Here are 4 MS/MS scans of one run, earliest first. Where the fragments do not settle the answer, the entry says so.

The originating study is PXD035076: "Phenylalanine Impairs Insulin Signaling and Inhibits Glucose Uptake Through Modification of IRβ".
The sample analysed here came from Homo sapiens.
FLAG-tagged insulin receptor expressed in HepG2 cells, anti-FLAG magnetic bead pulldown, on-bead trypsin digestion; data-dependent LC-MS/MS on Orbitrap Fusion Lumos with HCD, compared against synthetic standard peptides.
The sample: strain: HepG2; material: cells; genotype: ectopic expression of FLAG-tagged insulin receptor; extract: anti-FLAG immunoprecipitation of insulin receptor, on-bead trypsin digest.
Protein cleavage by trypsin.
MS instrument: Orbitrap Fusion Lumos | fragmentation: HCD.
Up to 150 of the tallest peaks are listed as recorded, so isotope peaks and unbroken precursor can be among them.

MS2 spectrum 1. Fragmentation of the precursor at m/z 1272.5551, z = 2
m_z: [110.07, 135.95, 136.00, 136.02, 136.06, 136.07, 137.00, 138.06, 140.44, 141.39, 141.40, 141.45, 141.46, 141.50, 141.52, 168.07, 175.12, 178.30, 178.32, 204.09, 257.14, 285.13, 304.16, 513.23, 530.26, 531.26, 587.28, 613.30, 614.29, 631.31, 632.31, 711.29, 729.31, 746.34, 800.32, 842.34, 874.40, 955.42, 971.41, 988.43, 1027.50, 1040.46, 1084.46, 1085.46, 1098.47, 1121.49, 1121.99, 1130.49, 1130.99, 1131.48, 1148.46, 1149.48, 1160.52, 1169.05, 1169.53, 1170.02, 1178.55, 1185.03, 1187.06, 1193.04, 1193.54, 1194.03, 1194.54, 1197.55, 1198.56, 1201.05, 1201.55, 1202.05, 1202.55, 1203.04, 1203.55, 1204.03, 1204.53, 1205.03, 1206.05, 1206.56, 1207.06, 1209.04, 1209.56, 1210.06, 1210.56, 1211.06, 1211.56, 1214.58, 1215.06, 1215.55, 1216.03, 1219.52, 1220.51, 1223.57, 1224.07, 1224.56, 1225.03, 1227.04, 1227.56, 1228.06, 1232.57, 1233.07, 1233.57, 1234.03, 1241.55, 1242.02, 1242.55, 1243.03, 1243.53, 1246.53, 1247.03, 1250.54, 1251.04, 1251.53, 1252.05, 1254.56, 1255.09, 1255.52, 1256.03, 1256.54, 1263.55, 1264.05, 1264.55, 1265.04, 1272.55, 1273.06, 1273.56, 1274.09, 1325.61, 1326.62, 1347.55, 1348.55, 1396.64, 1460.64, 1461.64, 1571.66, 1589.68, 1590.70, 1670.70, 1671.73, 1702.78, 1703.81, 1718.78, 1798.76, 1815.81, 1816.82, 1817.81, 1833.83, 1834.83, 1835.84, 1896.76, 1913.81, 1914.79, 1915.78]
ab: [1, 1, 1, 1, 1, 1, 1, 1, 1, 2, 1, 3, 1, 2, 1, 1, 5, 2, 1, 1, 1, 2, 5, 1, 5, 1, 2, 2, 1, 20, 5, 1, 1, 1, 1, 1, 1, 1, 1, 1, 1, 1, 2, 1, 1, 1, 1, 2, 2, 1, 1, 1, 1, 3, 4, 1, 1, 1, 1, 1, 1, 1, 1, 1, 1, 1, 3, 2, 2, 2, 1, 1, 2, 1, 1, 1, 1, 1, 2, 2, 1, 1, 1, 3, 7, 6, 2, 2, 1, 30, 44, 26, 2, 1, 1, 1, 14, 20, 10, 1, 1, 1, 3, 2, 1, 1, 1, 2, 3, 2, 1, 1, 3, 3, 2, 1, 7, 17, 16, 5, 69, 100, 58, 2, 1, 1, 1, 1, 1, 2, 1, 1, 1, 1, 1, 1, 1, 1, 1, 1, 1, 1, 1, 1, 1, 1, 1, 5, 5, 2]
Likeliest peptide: HFTGY(ph)RIELQAC(cam)NQDTPEER
Estimated probability: 0.98
Runners-up: n/a
Mods: phosphorylation on Y5 and carbamidomethylation on C12 | Chemical formula: C104H159N32O39PS | Calculated mass: 2543.0901 Da | Share of listed intensity explained: 72% | Precursor neutral mass: 2543.096 Da | Residues the ladder does not order: T3-R6, P17-E18
Matched peaks:
m/z 1273.06: parent(2+) iso1
m/z 1272.55: parent(2+)
m/z 1273.56: parent(2+) iso2
m/z 1224.07: parent-H3PO4(2+) iso1
m/z 1223.57: parent-H3PO4(2+)
m/z 1224.56: parent-H3PO4(2+) iso2
m/z 631.31: y5
m/z 1264.05: parent-NH3(2+)
m/z 1264.55: parent-NH3(2+) iso1
m/z 1263.55: parent-H2O(2+)
m/z 1913.81: b15
m/z 632.31: y5 iso1
m/z 175.12: y1
m/z 530.26: y4
m/z 304.16: y2
m/z 285.13: b2
m/z 1460.64: y12
m/z 1084.46: b8
m/z 613.30: y5-H2O
m/z 1204.53: y19(2+) iso1
m/z 1130.49: y18(2+)
m/z 1219.52: y10
m/z 1130.99: y18(2+) iso1
m/z 110.07: imm H
m/z 513.23: y4-NH3
m/z 1461.64: y12 iso1
m/z 1085.46: b8 iso1
m/z 257.14: a2
m/z 1325.61: b10
m/z 1204.03: y19(2+)
m/z 1197.55: b9
m/z 746.34: y6
m/z 1220.51: y10 iso1
m/z 531.26: y4 iso1
m/z 842.34: b6
m/z 614.29: y5-NH3
m/z 1589.68: y13
m/z 988.43: y8
m/z 1347.55: y11
m/z 1131.48: y18(2+) iso2
m/z 1396.64: b11
m/z 1148.46: y9
m/z 1121.99: y18-H2O(2+) iso1
m/z 1205.03: y19(2+) iso2
m/z 1896.76: b15-NH3
m/z 971.41: y8-NH3
m/z 1702.78: y14
m/z 1571.66: y13-H2O
m/z 1326.62: b10 iso1
m/z 729.31: y6-NH3
m/z 1348.55: y11 iso1
m/z 955.42: b7
m/z 1670.70: b13
m/z 1121.49: y18-H2O(2+)
m/z 1798.76: b14
m/z 874.40: y7

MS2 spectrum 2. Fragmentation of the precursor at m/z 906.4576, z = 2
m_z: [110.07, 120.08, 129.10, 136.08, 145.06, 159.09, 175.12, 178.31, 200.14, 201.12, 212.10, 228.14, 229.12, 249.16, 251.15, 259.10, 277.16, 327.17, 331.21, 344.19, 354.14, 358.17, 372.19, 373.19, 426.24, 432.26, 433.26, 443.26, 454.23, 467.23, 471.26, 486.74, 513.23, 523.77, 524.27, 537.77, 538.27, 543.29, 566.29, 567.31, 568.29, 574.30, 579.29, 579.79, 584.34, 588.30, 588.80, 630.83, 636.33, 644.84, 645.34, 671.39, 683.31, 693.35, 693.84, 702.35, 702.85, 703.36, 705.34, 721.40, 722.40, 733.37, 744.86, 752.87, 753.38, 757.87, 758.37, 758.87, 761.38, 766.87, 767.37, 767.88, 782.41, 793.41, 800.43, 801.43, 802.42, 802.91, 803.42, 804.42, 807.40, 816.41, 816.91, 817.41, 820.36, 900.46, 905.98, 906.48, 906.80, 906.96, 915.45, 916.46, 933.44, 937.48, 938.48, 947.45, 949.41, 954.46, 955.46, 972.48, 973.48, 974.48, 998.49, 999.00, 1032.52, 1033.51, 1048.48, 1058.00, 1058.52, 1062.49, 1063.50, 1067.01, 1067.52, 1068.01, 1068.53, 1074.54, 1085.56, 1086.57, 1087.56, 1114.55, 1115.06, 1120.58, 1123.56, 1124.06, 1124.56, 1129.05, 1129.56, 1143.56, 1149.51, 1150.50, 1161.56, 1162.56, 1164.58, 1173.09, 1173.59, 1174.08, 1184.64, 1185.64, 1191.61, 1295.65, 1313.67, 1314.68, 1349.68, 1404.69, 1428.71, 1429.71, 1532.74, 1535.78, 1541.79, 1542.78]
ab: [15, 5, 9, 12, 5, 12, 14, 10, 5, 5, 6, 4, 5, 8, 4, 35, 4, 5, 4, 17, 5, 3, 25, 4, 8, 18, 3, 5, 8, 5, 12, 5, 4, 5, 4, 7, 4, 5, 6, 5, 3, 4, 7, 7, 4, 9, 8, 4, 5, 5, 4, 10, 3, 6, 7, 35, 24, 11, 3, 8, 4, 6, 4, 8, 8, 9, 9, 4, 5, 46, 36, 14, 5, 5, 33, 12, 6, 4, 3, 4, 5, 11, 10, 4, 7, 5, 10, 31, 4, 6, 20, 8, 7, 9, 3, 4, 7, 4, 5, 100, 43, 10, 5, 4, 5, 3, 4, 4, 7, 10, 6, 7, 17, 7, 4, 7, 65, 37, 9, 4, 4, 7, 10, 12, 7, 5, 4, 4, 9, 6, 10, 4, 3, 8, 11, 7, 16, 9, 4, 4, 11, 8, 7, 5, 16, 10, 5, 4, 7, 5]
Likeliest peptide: IYWGTATTGKPHVAYF
Estimated probability: 0.35
Runners-up: n/a
Precursor neutral mass: 1810.901 Da
Matched peaks:
m/z 110.07: imm H
m/z 136.08: imm Y
m/z 159.09: imm W
m/z 1313.67: b12
m/z 249.16: a2
m/z 1314.68: b12 iso1
m/z 933.44: b9-H2O
m/z 1120.58: y10
m/z 1349.68: y13
m/z 733.37: y6
m/z 120.08: imm F
m/z 1295.65: b12-H2O
m/z 277.16: b2
m/z 1535.78: y14
m/z 1191.61: y11

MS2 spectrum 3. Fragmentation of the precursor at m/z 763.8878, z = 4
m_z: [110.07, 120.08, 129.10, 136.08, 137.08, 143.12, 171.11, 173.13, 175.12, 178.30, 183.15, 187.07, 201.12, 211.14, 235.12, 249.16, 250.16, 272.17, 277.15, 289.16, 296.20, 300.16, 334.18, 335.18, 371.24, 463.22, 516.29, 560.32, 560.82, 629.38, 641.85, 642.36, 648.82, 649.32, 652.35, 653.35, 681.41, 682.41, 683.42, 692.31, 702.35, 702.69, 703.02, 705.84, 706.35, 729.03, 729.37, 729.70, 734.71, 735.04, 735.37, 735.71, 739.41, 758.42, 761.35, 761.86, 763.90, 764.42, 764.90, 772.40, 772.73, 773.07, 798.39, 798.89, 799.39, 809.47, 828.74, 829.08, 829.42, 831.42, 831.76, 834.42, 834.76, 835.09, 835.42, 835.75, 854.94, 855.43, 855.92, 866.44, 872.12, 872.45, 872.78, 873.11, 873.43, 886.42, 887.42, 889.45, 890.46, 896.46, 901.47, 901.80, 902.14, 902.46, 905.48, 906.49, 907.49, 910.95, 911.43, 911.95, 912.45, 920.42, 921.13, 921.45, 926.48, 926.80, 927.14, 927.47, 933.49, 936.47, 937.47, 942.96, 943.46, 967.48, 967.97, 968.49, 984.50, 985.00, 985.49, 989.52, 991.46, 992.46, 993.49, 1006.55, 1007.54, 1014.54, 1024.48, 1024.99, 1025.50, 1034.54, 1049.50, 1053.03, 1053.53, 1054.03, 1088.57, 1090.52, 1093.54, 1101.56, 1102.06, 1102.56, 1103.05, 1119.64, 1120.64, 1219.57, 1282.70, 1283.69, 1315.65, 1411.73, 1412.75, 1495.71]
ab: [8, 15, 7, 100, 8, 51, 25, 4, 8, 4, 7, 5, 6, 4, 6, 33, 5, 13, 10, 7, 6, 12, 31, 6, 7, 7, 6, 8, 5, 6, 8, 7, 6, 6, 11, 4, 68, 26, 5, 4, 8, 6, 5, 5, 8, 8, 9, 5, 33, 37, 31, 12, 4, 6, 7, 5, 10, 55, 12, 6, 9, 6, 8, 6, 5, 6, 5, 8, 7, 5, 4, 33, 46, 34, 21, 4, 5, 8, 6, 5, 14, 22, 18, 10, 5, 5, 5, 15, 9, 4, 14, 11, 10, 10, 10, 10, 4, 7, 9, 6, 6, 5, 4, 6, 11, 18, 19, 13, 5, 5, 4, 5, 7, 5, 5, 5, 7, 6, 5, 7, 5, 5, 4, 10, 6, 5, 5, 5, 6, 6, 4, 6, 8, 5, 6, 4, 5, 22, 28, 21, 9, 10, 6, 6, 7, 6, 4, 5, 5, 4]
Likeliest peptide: AVYLGELPHD(cam)QDVVEYIMNQPNVVPR
Estimated probability: 0.10
Runners-up: AVYLGELPHDQD(cam)VVEYIMNQPNVVPR, 0.10; AVYLGELPH(cam)DQDVVEYIMNQPNVVPR, 0.10
Positional isomers that this scan does not fully resolve.
Precursor neutral mass: 3051.522 Da
Matched peaks (top candidate):
m/z 136.08: imm Y
m/z 681.41: y6
m/z 143.12: a2
m/z 334.18: b3
m/z 682.41: y6 iso1
m/z 171.11: b2
m/z 272.17: y2
m/z 300.16: int LGE
m/z 906.49: y8-NH3
m/z 110.07: imm H
m/z 137.08: imm Y iso1
m/z 175.12: y1
m/z 371.24: y3
m/z 943.46: b16(2+)
m/z 463.22: int YLGE
m/z 335.18: b3 iso1
m/z 809.47: y7
m/z 296.20: int VVP
m/z 907.49: y8-NH3 iso1

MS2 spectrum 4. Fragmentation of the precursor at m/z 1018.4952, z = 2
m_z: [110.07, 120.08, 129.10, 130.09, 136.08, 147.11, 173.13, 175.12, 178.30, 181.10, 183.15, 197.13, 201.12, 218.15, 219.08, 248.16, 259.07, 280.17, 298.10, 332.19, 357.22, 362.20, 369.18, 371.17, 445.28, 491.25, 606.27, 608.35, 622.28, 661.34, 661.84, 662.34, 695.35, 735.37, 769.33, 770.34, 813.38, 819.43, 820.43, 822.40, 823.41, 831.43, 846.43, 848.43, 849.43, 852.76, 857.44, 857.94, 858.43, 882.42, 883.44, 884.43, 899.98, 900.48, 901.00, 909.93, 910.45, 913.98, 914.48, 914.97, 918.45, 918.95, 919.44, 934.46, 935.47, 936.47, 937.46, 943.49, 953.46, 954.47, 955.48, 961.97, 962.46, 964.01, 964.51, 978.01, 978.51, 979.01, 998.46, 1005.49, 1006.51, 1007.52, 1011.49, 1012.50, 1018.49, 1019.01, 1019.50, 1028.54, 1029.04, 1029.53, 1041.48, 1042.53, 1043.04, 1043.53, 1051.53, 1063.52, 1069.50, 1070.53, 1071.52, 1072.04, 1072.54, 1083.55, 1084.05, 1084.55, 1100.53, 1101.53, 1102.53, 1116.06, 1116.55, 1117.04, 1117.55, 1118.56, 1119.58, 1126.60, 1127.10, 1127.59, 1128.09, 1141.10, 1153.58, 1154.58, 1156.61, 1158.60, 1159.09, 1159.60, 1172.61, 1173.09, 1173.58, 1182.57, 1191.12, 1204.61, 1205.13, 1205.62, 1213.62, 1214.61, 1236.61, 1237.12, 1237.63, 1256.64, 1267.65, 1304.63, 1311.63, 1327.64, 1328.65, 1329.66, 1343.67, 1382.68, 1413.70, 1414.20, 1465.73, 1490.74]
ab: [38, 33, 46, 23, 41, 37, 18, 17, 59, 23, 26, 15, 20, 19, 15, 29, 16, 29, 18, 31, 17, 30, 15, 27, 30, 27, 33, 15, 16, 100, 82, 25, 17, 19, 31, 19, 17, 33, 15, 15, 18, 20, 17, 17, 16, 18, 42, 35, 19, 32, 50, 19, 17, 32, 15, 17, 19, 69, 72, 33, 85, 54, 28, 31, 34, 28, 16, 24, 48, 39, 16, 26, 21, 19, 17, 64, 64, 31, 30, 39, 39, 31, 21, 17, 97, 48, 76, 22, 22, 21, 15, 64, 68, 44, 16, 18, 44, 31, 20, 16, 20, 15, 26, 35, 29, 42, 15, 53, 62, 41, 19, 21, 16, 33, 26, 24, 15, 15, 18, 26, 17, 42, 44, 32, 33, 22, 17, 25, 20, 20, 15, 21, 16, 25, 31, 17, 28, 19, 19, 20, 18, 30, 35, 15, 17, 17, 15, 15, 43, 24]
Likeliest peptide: no confident match
Precursor neutral mass: 2034.976 Da